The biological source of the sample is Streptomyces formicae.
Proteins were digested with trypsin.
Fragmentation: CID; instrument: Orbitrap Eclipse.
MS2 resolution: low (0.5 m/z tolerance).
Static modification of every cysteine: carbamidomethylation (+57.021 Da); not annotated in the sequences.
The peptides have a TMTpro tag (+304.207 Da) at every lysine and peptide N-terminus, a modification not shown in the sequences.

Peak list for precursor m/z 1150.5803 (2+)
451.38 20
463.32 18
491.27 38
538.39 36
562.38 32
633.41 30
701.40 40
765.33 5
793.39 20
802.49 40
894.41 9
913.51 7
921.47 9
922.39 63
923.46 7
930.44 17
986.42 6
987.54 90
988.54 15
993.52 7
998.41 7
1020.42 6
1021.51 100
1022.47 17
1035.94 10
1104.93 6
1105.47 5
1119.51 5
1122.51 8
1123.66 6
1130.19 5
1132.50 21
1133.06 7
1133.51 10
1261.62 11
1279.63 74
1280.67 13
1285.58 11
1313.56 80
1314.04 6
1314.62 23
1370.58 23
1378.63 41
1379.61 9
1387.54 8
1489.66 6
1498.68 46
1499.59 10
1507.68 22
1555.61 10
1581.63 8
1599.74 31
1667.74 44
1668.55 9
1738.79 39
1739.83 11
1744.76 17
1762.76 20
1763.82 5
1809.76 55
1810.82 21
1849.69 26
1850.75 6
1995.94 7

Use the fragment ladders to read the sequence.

The precursor has m/z 1150.5803 and charge 2+, which gives a neutral mass of 2299.146 Da.

Reading from the C-terminal end, the y series starts at water plus a proton (19.018):
y1 451.38: +432.36 = K(+304.21)
y2 538.39: +87.01 = S
y3 701.40: +163.01 = Y
y4 802.49: +101.09 = T
y5 930.44: +127.95 = Q
y6 987.54: +57.10 = G
y8 1279.63: +292.09 = a gap, perhaps E + Y
y9 1378.63: +99.00 = V
y10 1507.68: +129.05 = E
y11 1667.74: +160.06 = C(+57.02)
y12 1738.79: +71.05 = A
y13 1809.76: +70.97 = A
From the end of the y ladder to the whole peptide (MH+): 490.39 = W with the terminal +304.21

b ladder as read from the N-terminus, with a proton (1.007) as the base:
b1 491.27: +490.26 = W with the terminal +304.21
b2 562.38: +71.11 = A
b3 633.41: +71.03 = A
b4 793.39: +159.98 = C(+57.02)
b5 922.39: +129.00 = E
b6 1021.51: +99.12 = V
b8 1313.56: +292.05 = a gap, perhaps E + Y
b9 1370.58: +57.02 = G
b10 1498.68: +128.10 = Q
b11 1599.74: +101.06 = T
b12 1762.76: +163.02 = Y
b13 1849.69: +86.93 = S
Mass difference, last b ion to MH+ minus H2O: 432.45 = K(+304.21)

Result: WAACEV[gap 292.05]GQTYSK, incomplete where a mass is shown.

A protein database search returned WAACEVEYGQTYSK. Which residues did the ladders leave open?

292.05 = EY (calculated 292.106)
Whole peptide: calculated 2299.144 Da, measured 2299.146.

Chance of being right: 0.99
Peak labels: 451.38 y1; 463.32 a1; 491.27 b1; 538.39 y2; 562.38 b2; 633.41 b3; 701.40 y3; 765.33 a4; 793.39 b4; 802.49 y4; 894.41 a5; 913.51 y5-17; 922.39 b5; 923.46 b5 iso1; 930.44 y5; 987.54 y6; 988.54 y6 iso1; 993.52 a6; 1021.51 b6; 1022.47 b6 iso1; 1122.51 a7; 1132.50 b7-18; 1261.62 y8-18; 1279.63 y8; 1280.67 y8 iso1; 1285.58 a8; 1313.56 b8; 1370.58 b9; 1378.63 y9; 1379.61 y9 iso1; 1489.66 y10-18; 1498.68 b10; 1499.59 b10 iso1; 1507.68 y10; 1581.63 b11-18; 1599.74 b11; 1667.74 y11; 1668.55 y11 iso1; 1738.79 y12; 1739.83 y12 iso1; 1744.76 b12-18; 1762.76 b12; 1763.82 b12 iso1; 1809.76 y13; 1810.82 y13 iso1; 1849.69 b13; 1850.75 b13 iso1